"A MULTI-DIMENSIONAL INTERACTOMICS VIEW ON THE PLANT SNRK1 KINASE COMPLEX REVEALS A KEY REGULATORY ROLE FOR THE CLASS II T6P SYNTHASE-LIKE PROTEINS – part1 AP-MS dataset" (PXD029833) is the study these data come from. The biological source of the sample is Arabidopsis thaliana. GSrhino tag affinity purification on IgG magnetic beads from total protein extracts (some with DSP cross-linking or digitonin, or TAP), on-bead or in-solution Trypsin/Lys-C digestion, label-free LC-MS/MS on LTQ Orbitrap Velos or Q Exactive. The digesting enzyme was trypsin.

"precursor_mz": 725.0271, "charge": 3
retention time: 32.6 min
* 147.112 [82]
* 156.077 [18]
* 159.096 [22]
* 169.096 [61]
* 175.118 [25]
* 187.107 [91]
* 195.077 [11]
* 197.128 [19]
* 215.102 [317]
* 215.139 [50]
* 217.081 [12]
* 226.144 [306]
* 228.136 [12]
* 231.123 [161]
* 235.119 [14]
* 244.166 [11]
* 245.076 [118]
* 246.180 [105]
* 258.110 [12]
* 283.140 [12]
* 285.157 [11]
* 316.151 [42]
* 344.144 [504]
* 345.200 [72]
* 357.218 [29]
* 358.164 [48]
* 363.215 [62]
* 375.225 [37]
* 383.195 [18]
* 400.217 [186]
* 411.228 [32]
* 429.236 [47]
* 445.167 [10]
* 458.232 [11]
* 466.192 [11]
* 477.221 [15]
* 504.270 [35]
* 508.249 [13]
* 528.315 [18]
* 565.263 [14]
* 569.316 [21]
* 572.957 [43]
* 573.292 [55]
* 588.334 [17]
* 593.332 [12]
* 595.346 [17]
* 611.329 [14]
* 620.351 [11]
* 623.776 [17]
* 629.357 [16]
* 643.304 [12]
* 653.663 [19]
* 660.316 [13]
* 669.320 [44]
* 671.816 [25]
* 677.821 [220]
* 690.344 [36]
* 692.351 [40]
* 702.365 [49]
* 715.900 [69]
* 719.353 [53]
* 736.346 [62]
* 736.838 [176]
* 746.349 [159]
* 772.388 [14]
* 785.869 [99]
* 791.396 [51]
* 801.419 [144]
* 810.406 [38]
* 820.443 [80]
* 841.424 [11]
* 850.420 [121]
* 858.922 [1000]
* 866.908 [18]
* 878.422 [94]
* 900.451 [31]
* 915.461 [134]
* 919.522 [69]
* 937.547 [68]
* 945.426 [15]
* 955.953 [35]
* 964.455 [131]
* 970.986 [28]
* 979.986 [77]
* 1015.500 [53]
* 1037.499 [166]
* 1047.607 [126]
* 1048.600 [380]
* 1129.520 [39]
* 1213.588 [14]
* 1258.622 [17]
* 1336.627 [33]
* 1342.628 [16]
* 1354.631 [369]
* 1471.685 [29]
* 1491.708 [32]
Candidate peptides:
1. VDEIPKHPQNHSTWEEVK (confidence 99%)
Modifications: none; Calculated monoisotopic mass: 2172.0600 Da; Explained intensity: 62%; Cleavages seen: 16 of 17; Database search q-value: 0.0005; Precursor neutral mass: 2172.059 Da
Explained peaks: 147.112 -> y1, 187.107 -> a2, 215.102 -> b2, 217.081 -> internal DE-CO, 235.119 -> internal HP, 245.076 -> internal DE, 246.180 -> y2, 316.151 -> a3, 344.144 -> b3, 357.218 -> y3-H2O, 363.215 -> internal PKH, 375.225 -> y3, 445.167 -> internal WEE, 477.221 -> internal HPQN, 504.270 -> y4, 508.249 -> y8++, 565.263 -> y9++, 653.663 -> y16+++, 669.320 -> y11-NH3++, 677.821 -> y11++, 690.344 -> y5, 702.365 -> internal PKHPQN, 719.353 -> precursor-NH3+++, 746.349 -> y12++, 791.396 -> y6, 801.419 -> b7-H2O, 810.406 -> y13++, 850.420 -> y14-NH3++, 858.922 -> y14++, 878.422 -> y7, 915.461 -> y15++, 964.455 -> b16++, 970.986 -> y16-H2O++, 979.986 -> y16++, 1015.500 -> y8, 1037.499 -> y17++, 1129.520 -> y9, 1336.627 -> y11-H2O, 1354.631 -> y11, 1491.708 -> y12